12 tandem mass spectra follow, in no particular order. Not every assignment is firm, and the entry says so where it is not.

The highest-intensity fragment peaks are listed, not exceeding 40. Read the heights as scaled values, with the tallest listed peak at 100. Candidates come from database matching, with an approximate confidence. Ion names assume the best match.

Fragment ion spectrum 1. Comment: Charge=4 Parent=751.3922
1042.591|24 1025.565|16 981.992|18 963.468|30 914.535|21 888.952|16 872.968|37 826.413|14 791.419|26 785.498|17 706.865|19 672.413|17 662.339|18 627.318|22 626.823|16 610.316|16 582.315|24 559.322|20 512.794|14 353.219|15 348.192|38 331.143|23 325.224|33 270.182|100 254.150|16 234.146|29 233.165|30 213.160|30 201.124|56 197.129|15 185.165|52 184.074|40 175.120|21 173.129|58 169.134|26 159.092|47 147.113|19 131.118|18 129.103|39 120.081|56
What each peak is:
159.092 immonium W
175.120 y1
331.143 b3
610.316 y12++
791.419 y7
826.413 b8
888.952 y17++
963.468 y9
981.992 y18++
Sequences that fit:
- LC[+57.0215]GLEPVGVIWTDLLDAGKGDGSAIC[+57.0215]KR selected as M+2 [90%]

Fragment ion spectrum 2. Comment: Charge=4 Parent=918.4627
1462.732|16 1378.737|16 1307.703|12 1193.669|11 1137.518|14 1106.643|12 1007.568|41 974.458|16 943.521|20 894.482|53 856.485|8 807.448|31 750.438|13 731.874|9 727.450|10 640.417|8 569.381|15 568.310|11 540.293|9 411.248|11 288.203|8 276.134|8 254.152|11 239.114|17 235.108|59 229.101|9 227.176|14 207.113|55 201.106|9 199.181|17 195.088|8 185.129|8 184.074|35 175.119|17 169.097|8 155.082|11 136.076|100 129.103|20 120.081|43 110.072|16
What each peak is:
110.072 immonium H
120.081 immonium F
136.076 immonium Y
155.082 int PG
175.119 y1
207.113 a2
235.108 b2
254.152 int PGV
276.134 int GAF
411.248 y3
540.293 y4
568.310 int PGVSNL
750.438 y6
807.448 y7
894.482 y8
1007.568 y9
1106.643 y10
1193.669 y11
1307.703 y12
1378.737 y13
Sequences that fit:
- SFIPGVSNLGYGEYYAAGAFAGVANSVISGPIEHVR selected as M+1 [70%]
- SFIPGVSN[+0.9840]LGYGEYYAAGAFAGVANSVISGPIEHVR [20%]

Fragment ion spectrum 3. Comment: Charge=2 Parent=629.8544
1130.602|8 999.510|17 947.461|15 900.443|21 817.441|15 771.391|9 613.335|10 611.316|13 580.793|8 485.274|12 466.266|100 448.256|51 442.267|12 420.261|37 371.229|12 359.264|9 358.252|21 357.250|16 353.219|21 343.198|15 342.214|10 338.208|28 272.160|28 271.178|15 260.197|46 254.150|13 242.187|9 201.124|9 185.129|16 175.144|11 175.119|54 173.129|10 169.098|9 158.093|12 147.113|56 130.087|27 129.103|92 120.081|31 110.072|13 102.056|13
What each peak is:
102.056 immonium E
129.103 y1-H2O
130.087 y1-NH3
147.113 y1
169.098 b2-NH3
242.187 y2-H2O
260.197 y2
359.264 y3
442.267 b4
771.391 b7
817.441 y7
900.443 b8
999.510 b9
1130.602 y10
Sequences that fit:
- KGE[+14.0157]LSQNEVIK [85%]
- something unlisted [15%]

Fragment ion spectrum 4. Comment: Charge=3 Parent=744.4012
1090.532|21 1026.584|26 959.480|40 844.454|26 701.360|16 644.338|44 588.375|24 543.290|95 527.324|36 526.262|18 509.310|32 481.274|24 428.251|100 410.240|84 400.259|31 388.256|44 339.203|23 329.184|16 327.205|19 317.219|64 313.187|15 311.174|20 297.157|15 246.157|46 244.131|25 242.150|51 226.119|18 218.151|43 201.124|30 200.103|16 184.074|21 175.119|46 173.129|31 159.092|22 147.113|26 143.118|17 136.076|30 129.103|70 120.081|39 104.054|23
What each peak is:
104.054 immonium M
175.119 y1
242.150 b3
246.157 y2
313.187 b4
327.205 int GGVI
526.262 y5-NH3
543.290 y5
644.338 y6
844.454 y8
959.480 y9
1026.584 b11
1090.532 y10
Sequences that fit:
- AGLAQMLKGGVIMDVTTPAEAR selected as M+2 [90%]

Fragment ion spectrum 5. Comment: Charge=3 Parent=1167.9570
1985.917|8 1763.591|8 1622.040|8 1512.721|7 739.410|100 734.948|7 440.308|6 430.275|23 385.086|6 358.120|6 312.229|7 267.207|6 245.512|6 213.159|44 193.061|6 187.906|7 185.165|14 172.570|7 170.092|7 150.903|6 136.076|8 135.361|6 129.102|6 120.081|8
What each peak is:
120.081 immonium F
185.165 a2
213.159 b2
312.229 b3
430.275 y4
739.410 y7
Sequences that fit:
- LVVFDM[+15.9949]DSTLITQEVIDLLAATIKDPPDLAAR selected as M+2 [55%]
- something unlisted [45%]

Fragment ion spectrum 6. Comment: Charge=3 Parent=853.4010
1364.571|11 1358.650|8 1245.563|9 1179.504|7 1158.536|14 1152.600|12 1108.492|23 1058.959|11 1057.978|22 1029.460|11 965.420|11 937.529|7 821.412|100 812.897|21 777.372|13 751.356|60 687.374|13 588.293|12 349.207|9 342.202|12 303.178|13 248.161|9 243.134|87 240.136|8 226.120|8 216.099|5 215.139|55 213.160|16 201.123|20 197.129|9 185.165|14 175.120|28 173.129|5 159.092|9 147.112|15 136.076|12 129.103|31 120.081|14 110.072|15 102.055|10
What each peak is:
102.055 immonium E
120.081 immonium F
136.076 immonium Y
173.129 int VT-CO
175.120 y1
201.123 int VT
215.139 a2
216.099 int TGG
226.120 int PQ
243.134 b2
342.202 b3
588.293 y5
751.356 y6
965.420 y16++
1029.460 y18++
1057.978 y19++
1108.492 y20++
Sequences that fit:
- LEVTGGAGSVC[+57.0215]VERFEDYPQMGR selected as M+1 [90%]

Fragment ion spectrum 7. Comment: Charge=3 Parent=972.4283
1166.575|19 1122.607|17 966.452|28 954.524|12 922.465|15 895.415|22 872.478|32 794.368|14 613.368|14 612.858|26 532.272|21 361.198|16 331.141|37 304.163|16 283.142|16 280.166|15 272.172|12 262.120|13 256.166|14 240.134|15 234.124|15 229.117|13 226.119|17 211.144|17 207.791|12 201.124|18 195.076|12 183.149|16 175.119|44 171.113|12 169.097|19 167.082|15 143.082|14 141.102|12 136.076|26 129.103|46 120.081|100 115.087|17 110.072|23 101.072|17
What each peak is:
120.081 immonium F
175.119 y1
234.124 a2
262.120 b2
304.163 y2
331.141 b3-H3PO4
532.272 y4
794.368 y6
895.415 y7
966.452 y8
1166.575 y10
Sequences that fit:
- NFS[+79.9663]LTSGSC[+57.0215]KNDNELSIATFDVEER selected as M+2 [35%]
- NFSLTS[+79.9663]GSC[+57.0215]KNDNELSIATFDVEER selected as M+2 [20%]
- NFSLTSGS[+79.9663]C[+57.0215]KNDNELSIATFDVEER selected as M+2 [15%]
- NFSLT[+79.9663]SGSC[+57.0215]KNDNELSIATFDVEER selected as M+2 [15%]
- something unlisted [15%]

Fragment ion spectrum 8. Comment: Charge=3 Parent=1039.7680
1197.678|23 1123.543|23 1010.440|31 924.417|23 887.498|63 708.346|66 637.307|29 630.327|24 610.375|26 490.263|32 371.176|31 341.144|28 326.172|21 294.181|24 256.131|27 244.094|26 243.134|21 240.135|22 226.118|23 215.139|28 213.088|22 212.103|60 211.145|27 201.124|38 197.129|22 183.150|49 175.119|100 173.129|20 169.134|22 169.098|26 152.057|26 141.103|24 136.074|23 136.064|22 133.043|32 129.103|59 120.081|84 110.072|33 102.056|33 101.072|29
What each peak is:
101.072 immonium Q
102.056 immonium E
120.081 immonium F
133.043 immonium C(cam)
141.103 a2
169.098 b2
175.119 y1
341.144 int PQD
371.176 int C[+57.0215]PL
490.263 y4
1010.440 y8
1123.543 y9
Sequences that fit:
- APQDSFVDDEEETC[+57.0215]PLC[+57.0215]IEEFDLSDR selected as M+1 [50%]
- APQ[+0.9840]DSFVDDEEETC[+57.0215]PLC[+57.0215]IEEFDLSDR [5%]
- something unlisted [45%]

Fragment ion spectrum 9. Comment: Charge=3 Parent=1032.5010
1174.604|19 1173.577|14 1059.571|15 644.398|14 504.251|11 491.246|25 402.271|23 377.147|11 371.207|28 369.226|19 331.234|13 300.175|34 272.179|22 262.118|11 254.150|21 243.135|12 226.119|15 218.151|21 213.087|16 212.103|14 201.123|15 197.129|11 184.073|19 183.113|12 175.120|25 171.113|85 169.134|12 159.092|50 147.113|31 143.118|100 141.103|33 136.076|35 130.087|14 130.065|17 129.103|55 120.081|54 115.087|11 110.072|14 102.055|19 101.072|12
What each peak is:
102.055 immonium E
120.081 immonium F
129.103 y1-H2O
130.087 y1-NH3
143.118 a2
147.113 y1
159.092 immonium W
171.113 b2
201.123 y2-NH3
218.151 y2
243.135 int LE
262.118 int GGF
331.234 y3
371.207 y7-H2O++
377.147 int GGFD
402.271 y4
644.398 y6
1059.571 y11
1174.604 y12
Sequences that fit:
- GLEAGGFDWSASLEDGEKAN[+0.9840]ASAADLEALAK selected as M+1 [45%]
- GLEAGGFDWSASLEDGEKANASAADLEALAK selected as M+2 [40%]

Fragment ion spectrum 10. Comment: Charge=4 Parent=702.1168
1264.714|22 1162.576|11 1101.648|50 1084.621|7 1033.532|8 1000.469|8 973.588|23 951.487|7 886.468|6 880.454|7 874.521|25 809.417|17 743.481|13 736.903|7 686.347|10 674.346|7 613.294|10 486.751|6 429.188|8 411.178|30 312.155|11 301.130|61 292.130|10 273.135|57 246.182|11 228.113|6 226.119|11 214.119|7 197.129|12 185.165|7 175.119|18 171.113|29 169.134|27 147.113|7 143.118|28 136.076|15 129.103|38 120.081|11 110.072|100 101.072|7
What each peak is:
101.072 immonium Q
110.072 immonium H
129.103 y1-H2O
143.118 a2
147.113 y1
171.113 b2
246.182 y2
312.155 int PVD
613.294 y5
809.417 y7
880.454 y8
951.487 y9
1033.532 y10-NH3
1162.576 y21++
Sequences that fit:
- AVLPVDESIEDKIQDTVAAPVHDDVK selected as M+2 [90%]

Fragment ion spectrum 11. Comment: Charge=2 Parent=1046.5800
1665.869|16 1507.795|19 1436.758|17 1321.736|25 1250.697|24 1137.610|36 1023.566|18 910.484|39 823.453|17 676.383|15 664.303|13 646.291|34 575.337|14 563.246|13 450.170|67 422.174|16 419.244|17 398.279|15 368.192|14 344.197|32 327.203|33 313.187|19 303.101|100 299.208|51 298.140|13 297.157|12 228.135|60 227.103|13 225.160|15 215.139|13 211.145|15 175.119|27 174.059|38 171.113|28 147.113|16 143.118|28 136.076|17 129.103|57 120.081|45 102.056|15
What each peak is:
120.081 immonium F
143.118 a2
171.113 b2
175.119 y1
228.135 b3
299.208 a4
327.203 b4
419.244 y3
575.337 y5
676.383 y6
823.453 y7
910.484 y8
1023.566 y9
1137.610 y10
1250.697 y11
1321.736 y12
1436.758 y13
1507.795 y14
1665.869 y16
Sequences that fit:
- GIGVVSAADALNLSFTGVMLR selected as M+1 [90%]

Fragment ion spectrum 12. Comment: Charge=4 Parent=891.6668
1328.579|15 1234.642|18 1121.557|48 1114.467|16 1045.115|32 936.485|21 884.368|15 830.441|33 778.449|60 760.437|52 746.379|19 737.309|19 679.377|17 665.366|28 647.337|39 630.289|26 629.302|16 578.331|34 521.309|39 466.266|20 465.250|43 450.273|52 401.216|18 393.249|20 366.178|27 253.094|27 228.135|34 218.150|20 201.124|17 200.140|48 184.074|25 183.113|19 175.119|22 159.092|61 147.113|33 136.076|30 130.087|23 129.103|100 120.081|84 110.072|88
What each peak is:
110.072 immonium H
120.081 immonium F
129.103 y1-H2O
130.087 y1-NH3
136.076 immonium Y
147.113 y1
159.092 immonium W
183.113 y3++
200.140 y2-H2O
201.124 y2-NH3
218.150 y2
466.266 y4
737.309 b7
884.368 b8
936.485 y8
1114.467 b10
1328.579 b12
Sequences that fit:
- KGGYESDFTEVDWVKNDC[+57.0215]LHMINNLETFAK selected as M+3 [60%]
- KGGYESDFTEVDWVKN[+0.9840]DC[+57.0215]LHMINNLETFAK selected as M+2 [25%]
- something unlisted [15%]

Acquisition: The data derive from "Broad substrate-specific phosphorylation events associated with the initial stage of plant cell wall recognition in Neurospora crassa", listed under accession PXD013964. Biological source: Neurospora crassa. Digestion of the proteins employed trypsin. Spectra from Q Exactive.